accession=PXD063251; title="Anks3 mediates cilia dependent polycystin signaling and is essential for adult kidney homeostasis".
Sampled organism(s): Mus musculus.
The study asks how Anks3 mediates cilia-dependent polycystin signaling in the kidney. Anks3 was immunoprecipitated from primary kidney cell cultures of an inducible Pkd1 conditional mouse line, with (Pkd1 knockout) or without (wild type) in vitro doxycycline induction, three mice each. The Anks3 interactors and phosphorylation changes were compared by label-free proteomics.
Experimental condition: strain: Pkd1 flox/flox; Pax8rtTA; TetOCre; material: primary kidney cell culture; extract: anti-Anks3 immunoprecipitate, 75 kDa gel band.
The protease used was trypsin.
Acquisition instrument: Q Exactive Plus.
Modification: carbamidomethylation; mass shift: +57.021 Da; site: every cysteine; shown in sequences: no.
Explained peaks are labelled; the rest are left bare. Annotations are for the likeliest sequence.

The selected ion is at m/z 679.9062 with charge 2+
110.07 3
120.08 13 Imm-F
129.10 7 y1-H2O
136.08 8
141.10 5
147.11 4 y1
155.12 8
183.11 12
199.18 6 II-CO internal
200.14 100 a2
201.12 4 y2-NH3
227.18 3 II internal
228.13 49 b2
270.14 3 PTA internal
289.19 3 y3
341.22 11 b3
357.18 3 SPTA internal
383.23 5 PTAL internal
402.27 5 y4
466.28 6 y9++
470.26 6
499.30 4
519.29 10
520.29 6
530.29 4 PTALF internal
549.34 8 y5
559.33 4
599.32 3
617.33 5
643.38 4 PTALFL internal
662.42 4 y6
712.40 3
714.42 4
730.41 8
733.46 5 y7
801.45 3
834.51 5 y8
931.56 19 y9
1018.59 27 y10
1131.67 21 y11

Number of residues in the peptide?
The peptide has 13 residues.

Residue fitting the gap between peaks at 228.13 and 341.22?
Gap 113.09: leucine or isoleucine (L/I), residue mass 113.08.

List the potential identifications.
* NIISPTALFLAAK [firm, 99%]

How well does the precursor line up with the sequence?
Calculated m/z 679.9057 implies an error of +0.7 ppm.

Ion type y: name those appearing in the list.
y1, y3, y4, y5, y6, y7, y8, y9, y10 and y11.

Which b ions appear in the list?
b2 and b3.